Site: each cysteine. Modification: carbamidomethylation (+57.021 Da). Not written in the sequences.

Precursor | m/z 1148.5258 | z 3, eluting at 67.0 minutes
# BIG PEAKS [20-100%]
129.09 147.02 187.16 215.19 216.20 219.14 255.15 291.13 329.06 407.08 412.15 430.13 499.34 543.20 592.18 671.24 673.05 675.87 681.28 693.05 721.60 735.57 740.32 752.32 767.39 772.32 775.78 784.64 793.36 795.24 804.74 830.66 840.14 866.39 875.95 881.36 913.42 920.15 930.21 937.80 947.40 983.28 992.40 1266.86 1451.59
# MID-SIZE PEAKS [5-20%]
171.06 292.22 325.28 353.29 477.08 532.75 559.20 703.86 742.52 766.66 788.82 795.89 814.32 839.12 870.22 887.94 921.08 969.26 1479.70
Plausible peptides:
1) TISQIKLESEMETDCKAPTAGSGQECSTQEK | 0.90
Monoisotopic mass: 3442.5538 Da; Intensity explained: 54%; Bond coverage: 17 of 30; Protein: La-related protein 7 (Larp7, Q05CL8); Position in protein: 401-431; Neutral mass: 3442.556 Da
Matched peaks: 129.09: y1-18, 147.02: y1, 187.16: a2, 215.19: b2, 412.15: b4-18, 430.13: b4, 543.20: b5, 592.18: y5, 671.24: b6, 721.60: b19^3+, 740.32: y14^2+, 752.32: y6, 767.39: b7-17 or y15-17^2+, 772.32: y21^3+, 775.78: y15^2+, 784.64: b7, 793.36: b22^3+, 840.14: y16^2+, 881.36: y7, 913.42: b8, 920.15: y17^2+, 947.40: b16^2+, 983.28: b17^2+, 992.40: y8-17, 1451.59: y26^2+, 1479.70: y14

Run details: Sample: Mus musculus. Sample conditions: material: foetal testis; time: embryonic day 16.5; genotype: wild type; treatment: benzonase; extract: anti-HA immunoprecipitation. Proteolysis was carried out with trypsin. Note that the data were acquired on Orbitrap Fusion Lumos with HCD fragmentation. Fragment tolerance: 0.5 m/z.